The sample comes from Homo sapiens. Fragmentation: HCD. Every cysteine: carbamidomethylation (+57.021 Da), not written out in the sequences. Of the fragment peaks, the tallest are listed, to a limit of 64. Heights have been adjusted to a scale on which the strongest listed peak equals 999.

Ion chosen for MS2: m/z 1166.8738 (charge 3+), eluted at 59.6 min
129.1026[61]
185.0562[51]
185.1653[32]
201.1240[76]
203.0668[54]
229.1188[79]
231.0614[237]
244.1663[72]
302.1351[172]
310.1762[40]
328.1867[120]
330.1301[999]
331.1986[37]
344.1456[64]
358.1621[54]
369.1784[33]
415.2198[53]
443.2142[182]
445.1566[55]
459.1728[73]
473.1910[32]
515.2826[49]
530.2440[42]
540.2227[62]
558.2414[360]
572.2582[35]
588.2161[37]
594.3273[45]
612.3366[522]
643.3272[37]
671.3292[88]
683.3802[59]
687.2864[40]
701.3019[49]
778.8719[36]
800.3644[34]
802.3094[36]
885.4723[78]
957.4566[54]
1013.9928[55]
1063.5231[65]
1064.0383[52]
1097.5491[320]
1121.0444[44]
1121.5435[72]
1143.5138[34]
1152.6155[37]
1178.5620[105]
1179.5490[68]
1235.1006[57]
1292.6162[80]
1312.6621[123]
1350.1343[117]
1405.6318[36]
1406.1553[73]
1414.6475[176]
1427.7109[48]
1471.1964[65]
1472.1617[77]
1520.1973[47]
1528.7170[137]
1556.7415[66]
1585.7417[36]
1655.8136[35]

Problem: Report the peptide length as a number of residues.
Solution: Peptide length = 32 residues.

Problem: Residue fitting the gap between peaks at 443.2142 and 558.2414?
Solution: For a gap of 115.0272, the match is aspartate (D), with residue mass 115.0269.

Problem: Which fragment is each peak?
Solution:
330.1301  b3
612.3366  y6
558.2414  b5
1097.5491  y11
231.0614  b2
443.2142  b4
1414.6475  y26 2+
302.1351  a3
1528.7170  y28 2+
1312.6621  y13
328.1867  int DVI
1350.1343  y25 2+
1178.5620  y22 2+
671.3292  b6
1292.6162  y24 2+
229.1188  int ID
885.4723  y9
201.1240  int ID-CO
459.1728  int DDLD
1406.1553  y26-NH3 2+
244.1663  y2
1121.5435  y21 2+ M+1
1556.7415  y15
1063.5231  y20 2+
1471.1964  y27 2+
344.1456  int DDL
540.2227  b5-H2O
129.1026  y1-H2O
683.3802  y7
1235.1006  y23 2+
1013.9928  y19 2+
203.0668  a2
358.1621  int DIE
957.4566  y18 2+
415.2198  a4
515.2826  y5
1427.7109  y14
1520.1973  y28-NH3 2+
594.3273  y6-H2O
1121.0444  y21 2+
530.2440  a5
643.3272  a6
331.1986  y3
778.8719  y15 2+
1405.6318  y26-H2O 2+
1585.7417  b14
1655.8136  y16
800.3644  b7
1143.5138  b10
369.1784  int PPSS
473.1910  int DIED

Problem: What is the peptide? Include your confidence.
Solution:
  DDVIDIEDDLDDVIEEVEDSKPDTTAPPSSPK (secure)

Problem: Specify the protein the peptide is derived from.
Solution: Calnexin (CANX, P27824), residues 26 to 57.

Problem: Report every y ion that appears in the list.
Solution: y2, y3, y5, y6, y7, y9, y11, y13, y14, y15, y16, y18, y19, y20, y21, y22, y23, y24, y25, y26, y27 and y28.

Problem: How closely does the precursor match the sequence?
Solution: Calculated m/z 1166.8721 implies an error of +1.5 ppm.

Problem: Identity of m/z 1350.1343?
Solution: The peak at m/z 1350.1343 is the ion y25 2+, which here means the last 25 residues (DDLDDVIEEVEDSKPDTTAPPSSPK), charge 2+.